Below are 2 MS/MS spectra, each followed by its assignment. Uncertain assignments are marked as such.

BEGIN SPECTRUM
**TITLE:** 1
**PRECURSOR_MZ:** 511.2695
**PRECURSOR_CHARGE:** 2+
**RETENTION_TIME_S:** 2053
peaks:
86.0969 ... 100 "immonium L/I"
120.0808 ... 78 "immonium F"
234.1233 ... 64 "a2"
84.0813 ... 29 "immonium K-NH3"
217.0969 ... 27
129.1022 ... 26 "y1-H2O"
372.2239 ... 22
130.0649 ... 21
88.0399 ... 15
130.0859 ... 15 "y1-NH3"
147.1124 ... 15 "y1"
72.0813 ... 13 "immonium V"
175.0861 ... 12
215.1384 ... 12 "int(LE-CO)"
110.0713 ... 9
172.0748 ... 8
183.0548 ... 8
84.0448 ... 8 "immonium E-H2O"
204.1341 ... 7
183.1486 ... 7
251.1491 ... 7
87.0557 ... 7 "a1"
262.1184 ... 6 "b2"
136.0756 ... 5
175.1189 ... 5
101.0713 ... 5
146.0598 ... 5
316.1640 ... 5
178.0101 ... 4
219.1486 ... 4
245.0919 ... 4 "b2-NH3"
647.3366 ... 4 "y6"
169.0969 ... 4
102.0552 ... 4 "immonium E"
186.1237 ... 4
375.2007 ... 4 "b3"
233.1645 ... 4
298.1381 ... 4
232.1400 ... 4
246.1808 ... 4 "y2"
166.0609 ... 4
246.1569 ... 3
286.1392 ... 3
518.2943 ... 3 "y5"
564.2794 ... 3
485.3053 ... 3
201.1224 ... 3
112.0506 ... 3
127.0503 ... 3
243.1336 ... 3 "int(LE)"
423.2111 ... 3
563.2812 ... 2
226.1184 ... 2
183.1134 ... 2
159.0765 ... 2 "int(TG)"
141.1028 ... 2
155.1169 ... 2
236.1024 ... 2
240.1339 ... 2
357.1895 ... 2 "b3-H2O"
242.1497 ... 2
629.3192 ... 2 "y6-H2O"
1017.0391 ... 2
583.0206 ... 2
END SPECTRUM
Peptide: NFLETGNVK
Estimated probability: 98%
Formula: C45H72N12O15; Calculated mass: 1020.5240 Da; Taxon: Priestia megaterium

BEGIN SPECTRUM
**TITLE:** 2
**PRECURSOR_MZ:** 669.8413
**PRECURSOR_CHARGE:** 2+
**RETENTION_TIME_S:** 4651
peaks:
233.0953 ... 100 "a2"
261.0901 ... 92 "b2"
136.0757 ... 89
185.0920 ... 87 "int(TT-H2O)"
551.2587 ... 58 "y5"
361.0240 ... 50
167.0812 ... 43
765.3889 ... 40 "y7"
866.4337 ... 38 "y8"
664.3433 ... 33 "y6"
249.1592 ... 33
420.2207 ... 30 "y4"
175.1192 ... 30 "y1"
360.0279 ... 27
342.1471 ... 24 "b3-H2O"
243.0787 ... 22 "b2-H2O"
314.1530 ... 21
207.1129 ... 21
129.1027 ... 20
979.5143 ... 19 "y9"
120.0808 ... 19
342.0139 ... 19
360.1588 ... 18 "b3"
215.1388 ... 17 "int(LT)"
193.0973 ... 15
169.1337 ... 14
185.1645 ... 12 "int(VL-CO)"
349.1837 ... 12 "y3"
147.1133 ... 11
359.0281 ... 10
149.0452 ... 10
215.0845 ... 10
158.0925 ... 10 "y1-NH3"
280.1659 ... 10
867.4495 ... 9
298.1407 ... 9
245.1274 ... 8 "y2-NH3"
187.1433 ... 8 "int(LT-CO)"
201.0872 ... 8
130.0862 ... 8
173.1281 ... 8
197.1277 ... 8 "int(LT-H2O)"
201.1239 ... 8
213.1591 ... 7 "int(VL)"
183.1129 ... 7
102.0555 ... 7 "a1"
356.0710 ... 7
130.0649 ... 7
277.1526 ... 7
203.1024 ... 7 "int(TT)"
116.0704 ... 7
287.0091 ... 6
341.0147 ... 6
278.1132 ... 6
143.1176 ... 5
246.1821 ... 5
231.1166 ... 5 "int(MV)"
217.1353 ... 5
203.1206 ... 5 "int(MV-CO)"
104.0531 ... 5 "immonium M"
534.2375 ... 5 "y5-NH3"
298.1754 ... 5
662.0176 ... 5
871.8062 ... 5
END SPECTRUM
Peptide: EMVLTTIMASSR
Estimated probability: 80%
Other contenders: EMVLTTLMASSR, 15%
These differ only by I and L, which have the same mass.

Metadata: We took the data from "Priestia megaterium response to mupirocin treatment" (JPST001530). The material is from Priestia megaterium NBRC 15308 = ATCC 14581. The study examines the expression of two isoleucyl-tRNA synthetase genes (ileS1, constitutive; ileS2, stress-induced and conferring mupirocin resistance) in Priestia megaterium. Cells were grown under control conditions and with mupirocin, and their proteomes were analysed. Sample details: strain: NBRC 15308 (ATCC 14581). The digesting enzyme was trypsin. Spectra were acquired on Q Exactive.